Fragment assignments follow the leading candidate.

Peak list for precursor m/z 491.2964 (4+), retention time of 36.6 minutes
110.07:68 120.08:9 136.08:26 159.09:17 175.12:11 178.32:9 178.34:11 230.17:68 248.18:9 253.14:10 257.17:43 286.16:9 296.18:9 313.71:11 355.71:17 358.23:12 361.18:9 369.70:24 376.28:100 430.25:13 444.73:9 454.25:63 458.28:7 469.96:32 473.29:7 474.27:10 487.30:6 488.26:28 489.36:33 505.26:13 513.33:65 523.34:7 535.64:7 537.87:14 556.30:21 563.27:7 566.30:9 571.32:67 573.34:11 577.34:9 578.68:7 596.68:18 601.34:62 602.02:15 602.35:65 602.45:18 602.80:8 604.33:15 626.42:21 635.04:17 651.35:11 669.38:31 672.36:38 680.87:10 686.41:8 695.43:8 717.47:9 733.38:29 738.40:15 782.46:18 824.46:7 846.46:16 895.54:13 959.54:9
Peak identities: 376.28 [y1]; 489.36 [y2]; 602.45 [y3]; 717.47 [y4]; 537.87 [y5++]; 695.43 [y7++]; 444.73 [b6++]; 680.87 [b8++]; 454.25 [b8+++]; 296.18 [b2-NH3]; 556.30 [b4-NH3]; 672.36 [b8-NH3++]; 136.08 [immonium Y]; 159.09 [immonium W]; 230.17 [whole tag]
Rank 1: RRPYWEK[TMT6plex]DIIK[TMT6plex]
Match probability: 99%
Formula: C86[13C]8H150N22[15N]2O21; Calculated mass: 1961.1616 Da; Error: -2.6 ppm; Explained intensity: 32%; Source protein: Large ribosomal subunit protein uL30m (MRPL30, Q8TCC3); Residues: 77-87; Precursor neutral mass: 1961.156 Da; Residues whose order the peaks leave open: R1-Y4, W5-E6

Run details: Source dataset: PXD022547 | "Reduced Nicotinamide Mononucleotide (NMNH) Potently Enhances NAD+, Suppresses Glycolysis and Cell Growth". The biological source of the sample is Homo sapiens. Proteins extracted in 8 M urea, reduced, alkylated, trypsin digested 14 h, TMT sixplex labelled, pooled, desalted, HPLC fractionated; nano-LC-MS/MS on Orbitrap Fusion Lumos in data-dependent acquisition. Conditions of this sample: material: cultured cells. The protease here was trypsin. Measured on Orbitrap Fusion Lumos (HCD).